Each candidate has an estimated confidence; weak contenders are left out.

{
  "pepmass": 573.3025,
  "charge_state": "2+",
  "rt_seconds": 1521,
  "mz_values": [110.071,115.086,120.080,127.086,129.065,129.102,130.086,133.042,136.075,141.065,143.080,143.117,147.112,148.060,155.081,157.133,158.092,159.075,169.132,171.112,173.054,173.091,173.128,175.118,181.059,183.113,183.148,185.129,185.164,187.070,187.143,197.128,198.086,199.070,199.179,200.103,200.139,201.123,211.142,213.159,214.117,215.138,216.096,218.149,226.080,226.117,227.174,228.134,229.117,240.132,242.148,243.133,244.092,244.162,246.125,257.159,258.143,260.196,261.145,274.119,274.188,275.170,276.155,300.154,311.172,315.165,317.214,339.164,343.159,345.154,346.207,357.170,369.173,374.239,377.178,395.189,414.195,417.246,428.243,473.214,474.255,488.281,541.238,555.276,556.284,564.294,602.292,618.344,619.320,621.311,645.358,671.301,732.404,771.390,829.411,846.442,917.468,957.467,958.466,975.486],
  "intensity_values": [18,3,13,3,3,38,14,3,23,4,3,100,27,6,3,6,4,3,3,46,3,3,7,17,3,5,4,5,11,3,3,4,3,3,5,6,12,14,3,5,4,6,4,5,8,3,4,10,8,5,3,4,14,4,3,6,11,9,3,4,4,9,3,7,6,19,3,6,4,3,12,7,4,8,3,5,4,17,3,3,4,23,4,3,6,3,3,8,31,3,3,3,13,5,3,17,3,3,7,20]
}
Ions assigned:
| m/z | ion |
|---|---|
| 147.112 | y1 |
| 275.170 | y2 |
| 346.207 | y3 |
| 417.246 | y4 |
| 488.281 | y5 |
| 619.320 | y6 |
| 732.404 | y7 |
| 846.442 | y8 |
| 975.486 | y9 |
| 171.112 | b2 |
| 300.154 | b3 |
| 414.195 | b4 |
| 129.102 | y1-H2O |
| 130.086 | y1-NH3 |
| 257.159 | y2-H2O |
| 258.143 | y2-NH3 |
| 602.292 | y6-NH3 |
| 958.466 | y9-NH3 |
| 143.117 | a2 |
| 564.294 | precursor-H2O 2+ |
| 115.086 | int(AA-CO) |
| 143.080 | int(AA) |
| 200.103 | int(AQ) |
| 200.139 | int(NL-CO) |
| 201.123 | int(VE-CO) |
| 214.117 | int(AAA) |
| 216.096 | int(EN-CO) |
| 226.080 | int(EN-H2O) |
| 228.134 | int(NL) |
| 229.117 | int(VE) |
| 244.092 | int(EN) |
| 274.119 | int(MAA) |
| 343.159 | int(VEN) |
Proposed sequence: AVENLMAAAQK, 0.99
PTMs: none; Formula: C48H84N14O16S; Mass error: -0.5 ppm; Bond coverage: 9 of 10; Neutral mass: 1144.590 Da; Residues the ladder does not order: A1-V2

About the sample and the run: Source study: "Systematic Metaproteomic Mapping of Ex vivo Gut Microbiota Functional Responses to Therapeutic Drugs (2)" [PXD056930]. The sample: organism: human gut metagenome; material: feces (ex vivo cultured gut microbiota). Digested with trypsin. The instrument in this experiment was Orbitrap Exploris 480; ions were fragmented by HCD.